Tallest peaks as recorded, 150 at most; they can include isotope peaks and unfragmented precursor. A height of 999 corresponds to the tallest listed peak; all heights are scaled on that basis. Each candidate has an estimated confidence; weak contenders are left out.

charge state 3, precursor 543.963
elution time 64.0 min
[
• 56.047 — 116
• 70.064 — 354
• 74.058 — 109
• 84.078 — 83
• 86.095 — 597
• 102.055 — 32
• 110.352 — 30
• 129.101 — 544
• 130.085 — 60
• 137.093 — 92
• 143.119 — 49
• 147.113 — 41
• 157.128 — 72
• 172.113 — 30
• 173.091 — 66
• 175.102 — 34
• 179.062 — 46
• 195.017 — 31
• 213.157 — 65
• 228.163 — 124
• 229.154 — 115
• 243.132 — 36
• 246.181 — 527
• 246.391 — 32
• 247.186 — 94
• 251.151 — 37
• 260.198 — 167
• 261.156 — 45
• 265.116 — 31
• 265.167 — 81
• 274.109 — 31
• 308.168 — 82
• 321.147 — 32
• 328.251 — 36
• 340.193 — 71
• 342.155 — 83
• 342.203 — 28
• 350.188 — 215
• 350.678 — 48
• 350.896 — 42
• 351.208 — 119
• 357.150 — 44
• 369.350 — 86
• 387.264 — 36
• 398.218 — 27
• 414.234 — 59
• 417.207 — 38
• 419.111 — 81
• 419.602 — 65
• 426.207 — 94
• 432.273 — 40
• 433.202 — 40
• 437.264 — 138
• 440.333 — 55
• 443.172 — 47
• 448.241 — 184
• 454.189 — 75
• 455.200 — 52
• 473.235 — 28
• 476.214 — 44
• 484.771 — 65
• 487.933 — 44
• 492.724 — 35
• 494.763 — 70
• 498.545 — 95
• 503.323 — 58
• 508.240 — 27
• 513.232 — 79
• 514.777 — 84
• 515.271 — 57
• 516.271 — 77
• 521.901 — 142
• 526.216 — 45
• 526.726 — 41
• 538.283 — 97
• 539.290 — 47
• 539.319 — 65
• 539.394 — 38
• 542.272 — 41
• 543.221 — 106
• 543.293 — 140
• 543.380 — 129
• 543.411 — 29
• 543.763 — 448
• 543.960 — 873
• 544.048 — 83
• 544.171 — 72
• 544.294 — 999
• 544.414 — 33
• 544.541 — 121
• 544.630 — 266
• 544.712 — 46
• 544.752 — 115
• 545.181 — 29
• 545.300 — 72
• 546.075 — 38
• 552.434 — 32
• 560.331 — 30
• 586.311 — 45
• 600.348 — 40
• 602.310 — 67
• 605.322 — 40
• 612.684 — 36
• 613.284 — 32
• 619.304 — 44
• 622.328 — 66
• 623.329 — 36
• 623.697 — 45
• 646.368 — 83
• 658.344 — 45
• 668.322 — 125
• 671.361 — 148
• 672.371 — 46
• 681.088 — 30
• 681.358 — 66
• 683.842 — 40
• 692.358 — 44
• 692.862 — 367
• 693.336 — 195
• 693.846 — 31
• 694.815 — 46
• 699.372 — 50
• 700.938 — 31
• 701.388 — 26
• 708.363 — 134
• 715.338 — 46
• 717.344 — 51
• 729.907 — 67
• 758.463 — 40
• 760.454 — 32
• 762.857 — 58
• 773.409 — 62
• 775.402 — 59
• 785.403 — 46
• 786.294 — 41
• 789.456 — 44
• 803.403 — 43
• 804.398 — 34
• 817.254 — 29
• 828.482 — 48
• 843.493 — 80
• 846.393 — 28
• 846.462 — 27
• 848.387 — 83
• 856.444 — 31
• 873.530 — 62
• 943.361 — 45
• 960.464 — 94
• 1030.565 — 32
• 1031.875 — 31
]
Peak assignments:
- 147.11: y1
- 246.18: y2
- 602.31: y6
- 699.37: y7
- 350.19: y7^2
- 414.23: y8^2
- 671.36: y12^2
- 426.21: b3
- 803.40: b6
- 514.78: b8^2
- 692.86: b12^2
- 129.10: y1-H2O
- 130.09: y1-NH3
- 229.15: y2-NH3
- 681.36: y7-H2O
- 622.33: b5-H2O
- 785.40: b6-H2O
- 683.84: b12-H2O^2
- 261.16: a2
- 398.22: a3
- 538.28: precursor-NH3^3
- 543.96: precursor^3
- 70.06: imm P
- 86.10: imm L/I
- 247.19: y2 M+1
- 544.29: precursor^3 M+1
- 544.63: precursor^3 M+2
- 623.33: b5-H2O M+1
Peptide candidates:
- (+27.99)-FIHLTYKPPSGDVK 80%

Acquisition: Sample from Morus alba. Conditions of this sample: material: suspension culture cells; extract: total protein, phenol extraction, tryptic digest; time: 24 h. Digested with trypsin. Acquisition: CID on 6550 iFunnel Q-TOF LC/MS.